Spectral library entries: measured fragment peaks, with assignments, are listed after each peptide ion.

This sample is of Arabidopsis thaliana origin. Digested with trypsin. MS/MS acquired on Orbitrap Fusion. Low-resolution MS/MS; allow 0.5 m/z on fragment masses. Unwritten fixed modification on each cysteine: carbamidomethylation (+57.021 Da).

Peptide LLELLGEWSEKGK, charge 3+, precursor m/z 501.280
  129.0=0.17 (y1-H2O)
  130.0=0.08
  136.1=0.07
  147.1=0.06 (y1)
  159.0=0.21 (imm W)
  171.1=0.08
  187.0=0.10 (y2-NH3)
  197.1=0.10
  199.2=1.00 (a2)
  200.2=0.13
  204.1=0.12 (y2)
  215.1=0.54
  216.0=0.11
  225.1=0.08
  227.1=0.40 (b2)
  240.1=0.07
  243.1=0.49
  244.1=0.06
  300.1=0.07
  314.2=0.05 (y3-H2O)
  332.2=0.11 (y3)
  338.2=0.09 (b3-H2O)
  356.2=0.21 (b3)
  359.1=0.05
  367.6=0.06 (y6++)
  368.2=0.05
  388.2=0.05
  413.2=0.05
  423.1=0.06
  443.2=0.05 (y4-H2O)
  460.7=0.08 (y8++)
  461.2=0.15
  483.2=0.09
  507.7=0.10
  517.4=0.27 (y9++)
  517.8=0.07
  518.3=0.06
  548.3=0.36 (y5)
  549.3=0.08 (y5 M+1)
  569.2=0.05
  571.3=0.06
  573.7=0.10 (y10++)
  574.2=0.09
  629.4=0.18 (y11-H2O++)
  629.9=0.10
  630.3=0.05
  638.4=0.28 (y11++)
  639.4=0.08 (b6)
  694.7=0.05
  695.4=0.05
  734.4=0.34 (y6)
  735.2=0.12 (y6 M+1)
  736.4=0.05
  863.3=0.06 (y7)
  864.4=0.05
  902.4=0.09
  920.4=0.73 (y8)
  921.4=0.32 (y8 M+1)
  922.4=0.18
  1033.5=0.28 (y9)
  1034.5=0.13 (y9 M+1)
  1035.6=0.07
  1146.6=0.06 (y10)
  1146.9=0.04
Confidence: very strong

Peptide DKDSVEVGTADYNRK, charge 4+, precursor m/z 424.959
  141.1=0.37
  143.0=0.11
  145.1=0.18
  147.0=0.21 (y1)
  154.1=0.11
  155.0=0.15
  157.0=0.21
  159.0=0.52
  161.0=0.11
  173.1=0.12
  175.1=0.22
  183.1=0.43
  184.1=0.13
  185.1=0.27
  187.2=0.20
  189.1=0.12
  201.1=0.23
  212.1=0.28
  213.1=0.13
  223.2=0.27
  226.1=0.23 (b2-H2O)
  232.2=0.12
  240.1=0.15
  244.1=0.24 (b2)
  259.1=0.23
  262.4=0.53
  262.8=0.21
  290.6=0.24
  311.0=0.23
  312.9=0.35
  341.0=0.36
  359.1=0.56 (b3)
  369.1=0.21
  381.5=0.28
  383.7=0.50
  406.6=0.33
  434.1=0.45 (y7++)
  446.1=0.36 (b4)
  453.8=0.58
  462.7=0.89 (y8++)
  463.2=0.32
  503.2=0.25
  512.2=0.38 (y9++)
  512.9=0.12
  523.1=0.15
  527.2=0.20 (b5-H2O)
  528.3=0.16
  545.2=0.31 (b5)
  567.0=0.20
  567.6=0.39
  580.4=0.85 (y4)
  581.1=0.16
  638.3=0.21
  656.2=0.13
  674.2=0.13
  678.2=0.17
  695.4=1.00 (y5)
  696.4=0.25 (y5 M+1)
  766.4=0.67 (y6)
  767.3=0.26 (y6 M+1)
  796.4=0.14
  867.4=0.16 (y7)
  924.5=0.51 (y8)
  925.4=0.11 (y8 M+1)
Confidence: very strong